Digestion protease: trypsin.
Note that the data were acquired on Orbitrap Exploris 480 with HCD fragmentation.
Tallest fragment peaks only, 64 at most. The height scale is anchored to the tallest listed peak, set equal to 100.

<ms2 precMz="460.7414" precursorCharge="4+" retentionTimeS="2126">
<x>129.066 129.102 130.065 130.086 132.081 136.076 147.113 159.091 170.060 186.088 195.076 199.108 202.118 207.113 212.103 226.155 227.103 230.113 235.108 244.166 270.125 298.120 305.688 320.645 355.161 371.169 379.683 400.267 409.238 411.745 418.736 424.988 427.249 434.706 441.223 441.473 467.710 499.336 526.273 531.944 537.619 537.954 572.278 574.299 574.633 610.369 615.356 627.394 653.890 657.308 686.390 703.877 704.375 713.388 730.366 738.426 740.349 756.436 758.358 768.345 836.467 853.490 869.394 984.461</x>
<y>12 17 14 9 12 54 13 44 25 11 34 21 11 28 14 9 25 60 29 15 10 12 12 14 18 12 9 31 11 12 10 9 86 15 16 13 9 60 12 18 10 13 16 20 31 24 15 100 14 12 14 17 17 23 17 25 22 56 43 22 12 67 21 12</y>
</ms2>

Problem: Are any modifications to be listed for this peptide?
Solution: No, none to report.

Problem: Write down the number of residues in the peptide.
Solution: Length: 15 residues.

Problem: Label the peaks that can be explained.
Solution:
y1+	147.113
y2+	244.166
y3+	400.267
y4+	499.336
y5+	627.394
y6+	756.436
y7+	853.490
y7++	427.249
y13+++	537.619
b2+	230.113
y1-H2O+	129.102
y1-NH3+	130.086
y2-H2O+	226.155
y5-NH3+	610.369
y5-NH3++	305.688
y6-H2O+	738.426
y7-NH3+	836.467
y7-NH3++	418.736
y12-H2O++	703.877
y12-NH3++	704.375
b2-H2O+	212.103
b6-NH3+	740.349
b7-NH3+	869.394
b7-H2O++	434.706
a2+	202.118
int TP	199.108
int PE	227.103
int PEQ	355.161
imm W	159.091
y13+++ isotope	537.954

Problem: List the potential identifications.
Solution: TQWQRGETPEQVRPK, probability 0.99

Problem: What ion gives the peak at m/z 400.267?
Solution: Ion y3+ is the peak at m/z 400.267: the last 3 residues (RPK), charge 1+.

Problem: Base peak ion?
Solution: The signal at m/z 627.394 is annotated y5+: the last 5 residues (QVRPK), charge 1+.